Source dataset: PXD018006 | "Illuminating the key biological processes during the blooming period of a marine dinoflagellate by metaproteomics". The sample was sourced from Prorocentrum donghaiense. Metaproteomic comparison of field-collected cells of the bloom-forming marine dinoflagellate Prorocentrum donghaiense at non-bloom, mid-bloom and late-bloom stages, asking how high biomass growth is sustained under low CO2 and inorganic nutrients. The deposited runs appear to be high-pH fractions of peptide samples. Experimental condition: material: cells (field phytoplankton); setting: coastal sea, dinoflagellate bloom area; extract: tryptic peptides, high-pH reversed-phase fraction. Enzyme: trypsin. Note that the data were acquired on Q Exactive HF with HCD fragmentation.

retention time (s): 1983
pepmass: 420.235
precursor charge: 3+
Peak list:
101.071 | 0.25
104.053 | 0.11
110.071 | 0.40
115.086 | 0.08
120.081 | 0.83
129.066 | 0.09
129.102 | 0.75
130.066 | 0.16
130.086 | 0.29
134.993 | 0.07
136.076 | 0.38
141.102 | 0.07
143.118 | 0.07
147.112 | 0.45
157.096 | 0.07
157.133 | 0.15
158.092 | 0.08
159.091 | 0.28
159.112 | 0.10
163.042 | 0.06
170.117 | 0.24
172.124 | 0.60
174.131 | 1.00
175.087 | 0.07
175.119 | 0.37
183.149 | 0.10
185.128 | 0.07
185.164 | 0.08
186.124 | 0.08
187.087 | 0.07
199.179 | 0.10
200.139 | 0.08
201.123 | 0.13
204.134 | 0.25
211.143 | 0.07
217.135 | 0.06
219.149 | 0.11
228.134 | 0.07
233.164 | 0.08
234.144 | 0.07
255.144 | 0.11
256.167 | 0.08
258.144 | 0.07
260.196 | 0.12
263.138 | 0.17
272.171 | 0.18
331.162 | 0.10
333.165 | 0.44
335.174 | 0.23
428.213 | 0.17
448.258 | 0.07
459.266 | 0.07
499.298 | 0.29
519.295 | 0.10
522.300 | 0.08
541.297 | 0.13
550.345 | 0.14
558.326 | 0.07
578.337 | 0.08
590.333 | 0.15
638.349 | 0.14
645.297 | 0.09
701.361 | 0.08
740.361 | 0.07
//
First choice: KDSPLQAALMGK (highly likely)
PTMs: none
Elemental formula: C54H95N15O17S
Calculated monoisotopic mass: 1257.6751 Da
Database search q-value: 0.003
Protein: Isoleucyl-tRNA synthetase (PCOR1329_LOCUS26076, A0ABN9S303)
Location: 618-629
Precursor neutral mass: 1257.683 Da
Fragment assignments: imm(Q) at 101.071; imm(M) at 104.053; y(1)-18 at 129.102; y(1)-17 at 130.086; y(1) at 147.112; y(2)-18 at 186.124; y(2) at 204.134; b(3) at 331.162; y(3) at 335.174; b(4) at 428.213; y(4) at 448.258; y(5) at 519.295; b(5) at 541.297; y(6) at 590.333; y(7)-17 at 701.361